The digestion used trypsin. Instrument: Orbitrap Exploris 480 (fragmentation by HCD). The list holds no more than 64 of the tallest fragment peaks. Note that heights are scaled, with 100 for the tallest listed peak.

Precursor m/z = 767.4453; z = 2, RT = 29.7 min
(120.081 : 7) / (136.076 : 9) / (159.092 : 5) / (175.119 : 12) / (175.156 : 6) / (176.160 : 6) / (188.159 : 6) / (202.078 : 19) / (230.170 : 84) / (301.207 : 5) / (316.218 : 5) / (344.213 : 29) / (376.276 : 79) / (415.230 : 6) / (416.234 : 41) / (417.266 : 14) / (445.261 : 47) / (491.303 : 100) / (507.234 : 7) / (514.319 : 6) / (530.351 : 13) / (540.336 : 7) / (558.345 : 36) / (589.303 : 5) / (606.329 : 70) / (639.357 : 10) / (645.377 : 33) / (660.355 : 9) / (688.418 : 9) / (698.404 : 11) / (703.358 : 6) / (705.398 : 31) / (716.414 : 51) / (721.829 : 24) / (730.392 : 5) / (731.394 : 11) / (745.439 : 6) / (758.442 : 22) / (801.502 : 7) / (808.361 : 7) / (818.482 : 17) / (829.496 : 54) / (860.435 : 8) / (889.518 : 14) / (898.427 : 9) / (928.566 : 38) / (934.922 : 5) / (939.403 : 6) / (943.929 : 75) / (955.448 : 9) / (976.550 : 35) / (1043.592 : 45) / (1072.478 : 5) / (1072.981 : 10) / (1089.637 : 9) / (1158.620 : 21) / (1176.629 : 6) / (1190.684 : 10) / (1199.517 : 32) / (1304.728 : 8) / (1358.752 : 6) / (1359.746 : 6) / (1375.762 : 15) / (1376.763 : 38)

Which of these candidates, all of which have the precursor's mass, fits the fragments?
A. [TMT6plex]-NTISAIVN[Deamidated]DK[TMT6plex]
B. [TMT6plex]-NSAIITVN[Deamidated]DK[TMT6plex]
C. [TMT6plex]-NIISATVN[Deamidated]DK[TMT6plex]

A, peptide [TMT6plex]-NTISAIVN[Deamidated]DK[TMT6plex]. Matches (b and y ions) = 18 for A, 10 for B and 10 for C.

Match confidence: 99%
Matched peaks: {"cleaved tag": 230.170, "a1": 316.218, "b1": 344.213, "y1": 376.276, "a2": 417.266, "b2": 445.261, "y2": 491.303, "a3": 530.351, "b3-H2O": 540.336, "b3": 558.345, "y3-NH3": 589.303, "y3": 606.329, "b4": 645.377, "a5": 688.418, "b5-H2O": 698.404, "y4": 705.398, "b5": 716.414, "prec-H2O++": 758.442, "a6": 801.502, "y5": 818.482, "b6": 829.496, "y6": 889.518, "b7": 928.566, "y7": 976.550, "b8": 1043.592, "y8": 1089.637, "b9": 1158.620, "y9": 1190.684}